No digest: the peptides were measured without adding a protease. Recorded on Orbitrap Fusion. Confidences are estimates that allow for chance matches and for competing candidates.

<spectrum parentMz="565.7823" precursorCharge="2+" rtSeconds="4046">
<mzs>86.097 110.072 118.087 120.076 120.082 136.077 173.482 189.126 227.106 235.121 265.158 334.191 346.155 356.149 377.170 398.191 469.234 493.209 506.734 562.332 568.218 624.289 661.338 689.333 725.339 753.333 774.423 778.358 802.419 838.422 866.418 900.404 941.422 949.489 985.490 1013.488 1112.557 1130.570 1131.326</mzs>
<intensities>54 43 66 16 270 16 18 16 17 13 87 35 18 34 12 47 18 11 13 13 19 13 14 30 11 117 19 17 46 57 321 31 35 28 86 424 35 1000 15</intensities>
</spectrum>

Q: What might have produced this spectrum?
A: LM(ox)HPEELFV 99%

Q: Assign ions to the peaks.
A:
mz,ion
118.087,y1 +V
265.158,y2 +F
398.191,b3 +LM(ox)H
624.289,b5 +PE
753.333,b6 +E
377.170,b6(2+)
866.418,b7 +L
1013.488,b8 +F
334.191,b3-64
689.333,b6-64
802.419,b7-64
949.489,b8-64
725.339,a6
838.422,a7
985.490,a8
1130.570,precursor
227.106,PE internal
235.121,HP internal
356.149,PEE internal
469.234,PEEL internal
493.209,HPEE internal
86.097,imm(L/I)
110.072,imm(H)
120.082,imm(F)

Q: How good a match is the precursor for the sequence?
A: Against the calculated m/z of 565.7812, the error is +2.0 ppm.

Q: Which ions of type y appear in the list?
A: y1 and y2.